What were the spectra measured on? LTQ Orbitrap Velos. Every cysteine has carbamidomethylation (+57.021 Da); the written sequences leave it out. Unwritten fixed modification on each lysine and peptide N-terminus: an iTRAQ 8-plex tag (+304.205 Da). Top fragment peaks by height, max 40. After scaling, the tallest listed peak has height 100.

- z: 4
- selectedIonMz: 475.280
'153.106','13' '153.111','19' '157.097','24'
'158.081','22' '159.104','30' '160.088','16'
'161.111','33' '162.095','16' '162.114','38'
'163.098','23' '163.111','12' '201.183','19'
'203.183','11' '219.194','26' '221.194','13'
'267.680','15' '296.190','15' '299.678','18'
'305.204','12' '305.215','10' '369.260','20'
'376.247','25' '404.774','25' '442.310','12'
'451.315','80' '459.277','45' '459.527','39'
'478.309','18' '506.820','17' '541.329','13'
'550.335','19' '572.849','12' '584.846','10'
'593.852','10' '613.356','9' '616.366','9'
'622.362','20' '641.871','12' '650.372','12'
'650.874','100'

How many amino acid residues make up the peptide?
The peptide is 10 residues long.

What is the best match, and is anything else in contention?
KAFGSSGGM[+15.9949]K
Chance of being right: 0.99
Lower-ranked matches: none

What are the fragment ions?
b8^2 = 650.874, y1 = 451.315, p-64^4 = 459.277, p-64^4 isotope = 459.527, b2^2 = 404.774, b1^2 = 369.260, b7^2 = 622.362, b5^2 = 550.335, b3^2 = 478.309, y2^2 = 299.678, b4^2 = 506.820, y2-64^2 = 267.680, b5-18^2 = 541.329, b8-18^2 = 641.871, b6-18^2 = 584.846, cleaved tag = 305.215, b6^2 = 593.852, b7-18^2 = 613.356

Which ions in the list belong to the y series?
y1 and y2.